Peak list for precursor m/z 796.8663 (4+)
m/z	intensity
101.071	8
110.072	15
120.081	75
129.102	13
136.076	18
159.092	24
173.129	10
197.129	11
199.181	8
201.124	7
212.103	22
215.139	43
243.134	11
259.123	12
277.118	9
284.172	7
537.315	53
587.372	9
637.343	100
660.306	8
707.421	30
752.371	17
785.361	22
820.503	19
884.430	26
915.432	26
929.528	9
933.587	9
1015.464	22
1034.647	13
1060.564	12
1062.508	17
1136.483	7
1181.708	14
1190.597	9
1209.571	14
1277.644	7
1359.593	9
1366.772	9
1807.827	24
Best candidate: ELFEFHVMQTDPNWSNFFYDPQQHK
Est. probability: 0.90
Alternatives: none close
Mods: none
Chemical formula: C148H198N36O42S
Error: +5.5 ppm
Share of listed intensity explained: 67%
Bonds covered: 8 of 24
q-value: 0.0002
Protein: Atypical kinase COQ8A, mitochondrial (Coq8a, Q60936)
Organism: Mus musculus
Precursor neutral mass: 3183.436 Da
Peak labels:
284.172	y2
637.343	y5
752.371	y6
915.432	y7
1062.508	y8
1209.571	y9
1807.827	y14
243.134	b2
129.102	y1-18
785.361	b6-18
884.430	b7-18
1015.464	b8-18
1359.593	b11-18
215.139	a2
212.103	int. PN
277.118	int. FE
101.071	imm(Q)
110.072	imm(H)
120.081	imm(F)
136.076	imm(Y)
159.092	imm(W)

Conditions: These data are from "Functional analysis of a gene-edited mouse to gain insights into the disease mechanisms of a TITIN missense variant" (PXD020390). Species: Mus musculus. Sample details: material: heart. The proteins were cleaved with trypsin. Instrument: Q Exactive.